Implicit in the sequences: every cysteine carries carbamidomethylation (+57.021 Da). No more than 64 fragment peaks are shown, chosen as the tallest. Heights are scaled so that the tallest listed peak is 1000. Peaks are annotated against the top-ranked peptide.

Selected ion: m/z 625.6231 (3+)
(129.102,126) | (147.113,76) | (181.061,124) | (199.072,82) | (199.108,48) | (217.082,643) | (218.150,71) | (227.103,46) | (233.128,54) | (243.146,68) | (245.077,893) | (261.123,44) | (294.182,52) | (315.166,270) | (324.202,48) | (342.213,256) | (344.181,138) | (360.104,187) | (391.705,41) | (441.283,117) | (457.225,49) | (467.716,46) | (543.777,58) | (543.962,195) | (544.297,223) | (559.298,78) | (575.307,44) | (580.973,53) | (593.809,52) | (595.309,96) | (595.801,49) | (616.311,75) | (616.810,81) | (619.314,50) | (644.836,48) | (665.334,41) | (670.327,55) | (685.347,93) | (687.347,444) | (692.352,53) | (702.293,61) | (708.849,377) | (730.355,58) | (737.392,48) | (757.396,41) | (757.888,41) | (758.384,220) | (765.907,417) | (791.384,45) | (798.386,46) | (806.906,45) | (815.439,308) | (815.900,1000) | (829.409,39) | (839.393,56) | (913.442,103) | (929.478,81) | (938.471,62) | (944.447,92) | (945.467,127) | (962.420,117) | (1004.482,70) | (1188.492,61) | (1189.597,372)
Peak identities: 147.113 (y1 +K); 218.150 (y2 +A); 687.347 (y6); 344.181 (y6(2+)); 913.442 (y8 +PE); 457.225 (y8(2+)); 665.334 (y11(2+) +RPY); 708.849 (y12(2+) +S); 758.384 (y13(2+) +V); 815.900 (y14(2+) +D); 245.077 (b2 +DE); 360.104 (b3 +D); 962.420 (b8); 129.102 (y1-H2O); 670.327 (y6-NH3); 798.386 (y7-H2O); 217.082 (a2); 199.108 (internal-PE-CO); 227.103 (internal-PE); 233.128 (internal-PY-CO); 261.123 (internal-PY)
First choice: DEDVSRPYPEPGWEAK 99%
Matched intensity: 52%
Bond coverage: 8 of 15
Precursor neutral mass: 1873.847 Da
Likely co-fragmented peptide: DEVGGKVPYIEQHQFK, 3+, precursor 625.32. Ions: 294.182 (y2); 559.298 (y4); 685.347 (b7); 929.478 (y7); 945.467 (b9); 1189.597 (y9)

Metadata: Sample conditions: run type: standard. Fragmentation was done with HCD. The peptides are synthetic standards.